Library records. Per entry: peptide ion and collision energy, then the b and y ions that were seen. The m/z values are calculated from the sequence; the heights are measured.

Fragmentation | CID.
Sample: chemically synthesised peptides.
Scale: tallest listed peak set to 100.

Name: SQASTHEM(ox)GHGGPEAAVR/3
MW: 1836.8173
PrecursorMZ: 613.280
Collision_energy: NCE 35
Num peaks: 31
175.119 1 y1
216.098 12 b2
287.135 5 b3
321.682 2 y6^2
345.224 1 y3
374.167 1 b4
416.262 5 y4
447.233 1 y9^2
475.215 1 b5
541.720 24 b10^2
545.304 2 y5
549.261 8 y11^2
570.230 2 b11^2
598.741 11 b12^2
613.783 1 y12^2
642.357 5 y6
682.312 21 y13^2
699.378 7 y7
711.789 3 b14^2
732.836 15 y14^2
747.307 1 b15^2
756.400 17 y8
776.352 46 y15^2
811.871 100 y16^2
832.360 2 b17^2
888.352 2 b8
893.459 1 y9
945.373 2 b9
950.480 1 y10
1097.516 2 y11
1226.558 1 y12

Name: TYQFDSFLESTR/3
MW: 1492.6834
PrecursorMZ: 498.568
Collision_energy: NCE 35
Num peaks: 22
175.119 4 y1
182.103 1 y3^2
246.624 7 y4^2
265.118 17 b2
276.167 6 y2
303.166 34 y5^2
363.199 36 y3
376.701 19 y6^2
393.177 8 b3
420.217 13 y7^2
492.241 100 y4
540.245 8 b4
551.264 7 y9^2
605.325 43 y5
615.293 54 y10^2
655.272 12 b5
696.825 2 y11^2
742.304 24 b6
752.394 3 y6
839.426 1 y7
889.373 92 b7
1002.457 10 b8

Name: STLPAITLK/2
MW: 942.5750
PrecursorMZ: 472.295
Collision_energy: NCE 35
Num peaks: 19
147.113 1 y1
189.087 11 b2
237.668 1 y4^2
260.197 1 y2
273.186 1 y5^2
302.171 8 b3
321.713 10 y6^2
361.245 4 y3
378.255 47 y7^2
399.224 1 b4
470.261 1 b5
474.329 1 y4
545.366 3 y5
583.345 2 b6
642.419 100 y6
684.393 1 b7
755.503 36 y7
797.477 1 b8
856.550 1 y8

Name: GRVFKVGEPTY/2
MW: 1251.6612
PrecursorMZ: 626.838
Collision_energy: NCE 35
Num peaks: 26
182.081 1 y1
214.130 3 b2
283.129 11 y2
313.198 2 b3
344.219 1 b6^2
372.729 1 b7^2
380.182 50 y3
397.208 1 y7^2
437.251 4 b8^2
460.267 9 b4
485.777 13 b9^2
509.224 2 y4
520.277 1 y9^2
536.301 28 b10^2
566.246 2 y5
588.362 18 b5
598.327 2 y10^2
665.314 4 y6
687.430 22 b6
744.452 9 b7
793.409 4 y7
873.494 100 b8
940.477 2 y8
970.547 1 b9
1039.546 4 y9
1071.595 1 b10

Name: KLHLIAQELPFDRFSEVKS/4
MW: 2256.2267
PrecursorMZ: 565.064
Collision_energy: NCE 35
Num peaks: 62
164.781 1 b4^3
167.110 1 y3^2
202.476 1 b5^3
226.155 2 b6^3
234.145 2 y2
242.186 1 b2
246.668 1 b4^2
275.148 1 y5^2
303.210 6 b5^2
323.166 1 y8^3
333.213 8 y3
338.729 9 b6^2
349.550 1 b9^3
372.189 1 y9^3
379.245 3 b3
402.758 15 b7^2
404.540 24 y10^3
426.732 4 y7^2
442.235 9 y11^3
462.256 1 y4
467.279 38 b8^2
469.266 3 b12^3
484.246 4 y8^2
485.249 2 y12^3
492.329 11 b4
521.300 8 b13^3
523.821 50 b9^2
549.288 2 y5
551.614 12 y14^3
557.780 3 y9^2
570.323 1 b14^3
572.348 1 b10^2
589.309 3 y15^3
599.333 3 b15^3
605.413 10 b5
606.306 100 y10^2
645.882 2 b11^2
662.848 29 y11^2
672.690 7 y17^3
675.370 4 b17^3
676.450 7 b6
696.356 2 y6
703.396 4 b12^2
710.385 5 y18^3
727.370 40 y12^2
781.446 1 b13^2
791.399 9 y13^2
804.509 7 b7
826.918 25 y14^2
852.457 1 y7
883.460 2 y15^2
898.496 1 b15^2
933.552 9 b8
940.002 1 y16^2
963.018 17 b16^2
967.484 1 y8
1008.531 1 y17^2
1012.552 5 b17^2
1046.636 5 b9
1114.553 1 y9
1211.605 1 y10
1324.690 1 y11

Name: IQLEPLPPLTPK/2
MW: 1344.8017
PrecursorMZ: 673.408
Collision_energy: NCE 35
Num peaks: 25
242.150 19 b2
244.166 2 y2
345.213 3 y3
355.234 12 b3
383.247 1 y7^2
431.773 3 y8^2
458.297 1 y4
484.277 39 b4
496.295 1 y9^2
552.837 1 y10^2
555.350 2 y5
581.329 1 b5
616.866 5 y11^2
652.403 19 y6
694.413 11 b6
765.487 1 y7
791.466 1 b7
862.540 100 y8
888.519 1 b8
991.582 20 y9
1001.603 4 b9
1102.651 7 b10
1104.666 38 y10
1199.703 1 b11
1232.725 1 y11

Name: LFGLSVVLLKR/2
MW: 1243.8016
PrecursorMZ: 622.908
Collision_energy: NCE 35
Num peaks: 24
175.119 1 y1
261.160 22 b2
303.214 11 y2
318.181 40 b3
364.263 7 y6^2
407.779 4 y7^2
416.298 29 y3
431.265 11 b4
464.321 20 y8^2
492.832 100 y9^2
518.297 16 b5
529.382 38 y4
566.366 53 y10^2
617.366 2 b6
628.450 38 y5
716.434 5 b7
727.519 33 y6
814.551 94 y7
829.518 7 b8
927.635 13 y8
942.602 6 b9
984.656 61 y9
1070.697 16 b10
1131.725 5 y10

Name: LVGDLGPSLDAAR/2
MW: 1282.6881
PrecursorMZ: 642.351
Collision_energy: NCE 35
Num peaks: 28
213.160 5 b2
246.156 1 y2
270.181 2 b3
317.193 4 y3
365.198 4 y7^2
385.208 13 b4
393.709 1 y8^2
432.220 9 y4
450.251 4 y9^2
498.292 19 b5
507.764 1 y10^2
536.275 12 y11^2
545.304 6 y5
555.314 20 b6
585.809 9 y12^2
632.336 9 y6
652.366 1 b7
729.389 63 y7
739.398 1 b8
786.410 100 y8
852.483 4 b9
899.495 25 y9
967.509 4 b10
1014.521 4 y10
1038.547 2 b11
1071.543 39 y11
1109.584 1 b12
1170.611 1 y12

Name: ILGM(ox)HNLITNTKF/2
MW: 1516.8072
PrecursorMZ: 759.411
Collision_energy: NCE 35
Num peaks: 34
227.175 2 b2
284.197 3 b3
294.181 11 y2
362.205 1 y6^2
395.229 10 y3
398.213 1 b7^2
418.747 1 y7^2
431.232 5 b4
475.769 1 y8^2
505.279 5 b9^2
509.272 13 y4
544.298 10 y9^2
562.300 4 b10^2
568.291 10 b5
610.320 61 y5
612.824 15 b11^2
617.816 5 y10^2
646.327 48 y11^2
676.871 20 b12^2
682.334 20 b6
702.869 29 y12^2
723.404 25 y6
795.418 33 b7
836.488 13 y7
908.502 100 b8
950.531 24 y8
1009.550 24 b9
1087.589 24 y9
1123.593 28 b10
1224.641 39 b11
1234.625 1 y10
1291.646 12 y11
1352.735 1 b12
1404.730 1 y12

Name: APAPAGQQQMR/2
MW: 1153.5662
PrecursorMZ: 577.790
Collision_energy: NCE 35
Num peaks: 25
169.097 2 b2
175.119 1 y1
240.134 6 b3
306.159 1 y2
337.187 1 b4
345.671 1 y5^2
374.182 1 y6^2
408.224 2 b5
409.701 1 y7^2
434.218 2 y3
458.227 100 y8^2
465.246 1 b6
493.745 36 y9^2
542.272 16 y10^2
562.277 4 y4
593.304 1 b7
690.335 2 y5
721.363 1 b8
747.357 11 y6
818.394 6 y7
849.421 1 b9
915.447 34 y8
980.462 1 b10
986.484 10 y9
1083.536 1 y10

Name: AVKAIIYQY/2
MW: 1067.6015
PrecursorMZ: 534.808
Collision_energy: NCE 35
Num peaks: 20
171.113 3 b2
182.081 21 y1
185.626 1 b4^2
298.710 1 b6^2
299.208 6 b3
310.140 19 y2
370.245 5 b4
380.242 5 b7^2
444.271 41 b8^2
449.755 1 y7^2
473.203 85 y3
483.329 78 b5
499.289 1 y8^2
586.287 60 y4
596.413 100 b6
699.371 5 y5
759.476 36 b7
770.408 22 y6
887.535 59 b8
898.503 18 y7

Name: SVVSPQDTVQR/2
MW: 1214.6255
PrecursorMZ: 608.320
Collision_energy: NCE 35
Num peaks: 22
175.119 1 y1
187.108 16 b2
286.176 21 b3
303.178 6 y2
373.208 25 b4
402.246 6 y3
422.220 100 y7^2
465.736 54 y8^2
470.261 1 b5
503.294 9 y4
515.270 94 y9^2
564.804 1 y10^2
598.320 3 b6
618.321 7 y5
713.346 4 b7
746.379 4 y6
814.394 3 b8
843.432 98 y7
913.463 4 b9
930.464 92 y8
1029.532 21 y9
1041.521 5 b10